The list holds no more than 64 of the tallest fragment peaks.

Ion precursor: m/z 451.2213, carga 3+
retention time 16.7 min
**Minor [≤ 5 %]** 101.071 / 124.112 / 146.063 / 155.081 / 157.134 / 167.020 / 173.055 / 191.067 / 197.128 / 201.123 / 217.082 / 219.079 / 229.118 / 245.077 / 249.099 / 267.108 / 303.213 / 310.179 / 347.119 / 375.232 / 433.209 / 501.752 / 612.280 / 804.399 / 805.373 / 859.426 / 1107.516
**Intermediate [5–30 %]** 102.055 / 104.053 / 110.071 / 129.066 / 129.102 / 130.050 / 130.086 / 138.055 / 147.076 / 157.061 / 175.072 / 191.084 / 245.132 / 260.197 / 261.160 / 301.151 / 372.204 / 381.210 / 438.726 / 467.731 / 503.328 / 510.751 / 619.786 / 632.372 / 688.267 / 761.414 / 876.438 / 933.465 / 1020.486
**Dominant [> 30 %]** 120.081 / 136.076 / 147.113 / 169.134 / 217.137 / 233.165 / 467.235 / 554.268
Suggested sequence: LMSSGN(+0.98)EESLRK
Conf.: high, 99%
Modified residues: deamidation on N6 | Molecular formula: C54H94N16O22S | Calculated mass: 1350.6449 Da | Share of listed intensity explained: 54% | From protein: Carnitine O-palmitoyltransferase 2, mitochondrial (CPT2, P23786) | Position in protein: 306-317 | Protein's organism: Homo sapiens | Precursor neutral mass: 1350.642 Da
Annotated peaks:
147.113 y1
303.213 y2
503.328 y4
632.372 y5
761.414 y6
381.210 y6++
876.438 y7
438.726 y7++
933.465 y8
467.235 y8++
1020.486 y9
510.751 y9++
1107.516 y10
554.268 y10++
619.786 y11++
245.132 b2
129.102 y1-H2O
130.086 y1-NH3
372.204 y6-H2O++
501.752 y9-H2O++
217.137 a2
147.076 int(SS-CO)
157.061 int(SS-H2O)
173.055 int(GN(+0.98))
175.072 int(SS)
191.084 int(MS-CO)
201.123 int(SL)
217.082 int(ES)
219.079 int(MS)
245.077 int(N(+0.98)E)
347.119 int(SSGN(+0.98))
102.055 imm E
104.053 imm M

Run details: The sample is from Homo sapiens. Conditions of this sample: method: Q Exactive, LC-MS/MS. Proteolysis: trypsin. Fragmentation | HCD.